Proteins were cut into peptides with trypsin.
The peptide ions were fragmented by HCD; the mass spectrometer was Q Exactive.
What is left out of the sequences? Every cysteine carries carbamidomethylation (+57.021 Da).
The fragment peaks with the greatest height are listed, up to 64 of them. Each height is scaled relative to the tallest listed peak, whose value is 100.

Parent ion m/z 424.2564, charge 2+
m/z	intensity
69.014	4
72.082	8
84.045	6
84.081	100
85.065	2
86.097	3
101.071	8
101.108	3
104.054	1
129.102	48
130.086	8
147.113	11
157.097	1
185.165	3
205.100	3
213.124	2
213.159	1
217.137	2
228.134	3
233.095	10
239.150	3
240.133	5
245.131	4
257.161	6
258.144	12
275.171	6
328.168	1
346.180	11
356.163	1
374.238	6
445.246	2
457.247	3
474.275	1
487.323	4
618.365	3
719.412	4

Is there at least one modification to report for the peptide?
No modifications to list.

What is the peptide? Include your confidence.
KTMLVQK
How sure: 99%
Competing matches: n/a

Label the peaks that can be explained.
72.082 imm. V
84.045 imm. Q-17
84.081 imm. K-17
86.097 imm. L/I
101.071 imm. Q
101.108 a1
104.054 imm. M
129.102 y1-18
130.086 y1-17
147.113 y1
213.124 b2-17
257.161 y2-18
258.144 y2-17
275.171 y2
328.168 internal TML-18
346.180 internal TML
374.238 y3
445.246 internal TMLV
457.247 b4-17
474.275 b4
487.323 y4
618.365 y5
719.412 y6

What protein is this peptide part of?
Glycoprotein hormones alpha chain (CGA, P01215), residues 69 to 75.

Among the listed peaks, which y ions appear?
y1, y2, y3, y4, y5 and y6.